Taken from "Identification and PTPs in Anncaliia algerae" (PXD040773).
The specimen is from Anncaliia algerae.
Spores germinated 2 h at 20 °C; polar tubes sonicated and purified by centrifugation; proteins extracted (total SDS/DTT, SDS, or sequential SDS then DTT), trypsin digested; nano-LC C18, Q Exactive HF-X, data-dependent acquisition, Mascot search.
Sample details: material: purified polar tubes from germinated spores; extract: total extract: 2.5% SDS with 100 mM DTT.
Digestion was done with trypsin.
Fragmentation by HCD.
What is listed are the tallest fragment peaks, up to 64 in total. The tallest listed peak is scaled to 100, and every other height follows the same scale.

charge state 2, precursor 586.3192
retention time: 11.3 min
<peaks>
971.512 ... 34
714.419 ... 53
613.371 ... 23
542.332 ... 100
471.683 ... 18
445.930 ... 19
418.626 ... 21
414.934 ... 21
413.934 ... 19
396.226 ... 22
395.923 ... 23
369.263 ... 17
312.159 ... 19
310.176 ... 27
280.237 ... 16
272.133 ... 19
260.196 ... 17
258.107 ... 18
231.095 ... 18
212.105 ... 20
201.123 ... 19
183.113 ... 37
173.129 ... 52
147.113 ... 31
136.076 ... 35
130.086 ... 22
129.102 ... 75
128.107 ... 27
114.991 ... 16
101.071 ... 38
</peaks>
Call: VTEQTAPNALK (prob. 0.99)
Modified residues: none
Formula: C50H86N14O18
Error: -0.5 ppm
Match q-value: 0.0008
Protein: Bromo domain-containing protein (H312_02738, A0A059EYC7)
Position in protein: 1140-1150
Protein's organism: Anncaliia algerae
Neutral mass: 1170.624 Da
Peaks accounted for:
ion	m/z
immonium Q	101.071
y1-H2O	129.102
y1-NH3	130.086
y1	147.113
a2	173.129
b2-H2O	183.113
b2	201.123
internal PN	212.105
internal EQ	258.107
y2	260.196
b3-H2O	312.159
internal PNAL	396.226
y5	542.332
y6	613.371
y7	714.419
y9	971.512